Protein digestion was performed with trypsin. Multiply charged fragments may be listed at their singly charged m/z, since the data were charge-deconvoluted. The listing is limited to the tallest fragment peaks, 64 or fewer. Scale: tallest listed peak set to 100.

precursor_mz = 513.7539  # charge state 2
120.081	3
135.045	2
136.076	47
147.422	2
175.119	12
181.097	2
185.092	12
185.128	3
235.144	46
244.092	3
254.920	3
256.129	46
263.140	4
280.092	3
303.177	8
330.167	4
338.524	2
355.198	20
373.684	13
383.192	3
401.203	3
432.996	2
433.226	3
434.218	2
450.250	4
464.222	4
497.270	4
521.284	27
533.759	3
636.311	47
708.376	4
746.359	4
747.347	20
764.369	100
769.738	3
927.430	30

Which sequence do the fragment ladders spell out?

Precursor: m/z 513.7539; charge: 2+; neutral mass: 1025.493 Da.

From a start of water plus a proton (19.018), the y ions read from the C-terminal end:
y1 175.119: +156.101 = R
y2 303.177: +128.058 = Q
y3 450.250: +147.073 = F
y4 521.284: +71.034 = A
y5 636.311: +115.027 = D
y6 764.369: +128.058 = Q
y7 927.430: +163.061 = Y
How far from the last y ion to MH+? 99.07 = V

The matched peptide is VYQDAFQR, calculated mass 1025.493 Da.

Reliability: near certain
What each peak is:
120.081	immonium F
136.076	immonium Y
175.119	y1
235.144	a2
244.092	int(QD)
263.140	b2
303.177	y2
373.684	y6-H2O++
433.226	y3-NH3
450.250	y3
464.222	y7++
521.284	y4
636.311	y5
746.359	y6-H2O
747.347	y6-NH3
764.369	y6
927.430	y7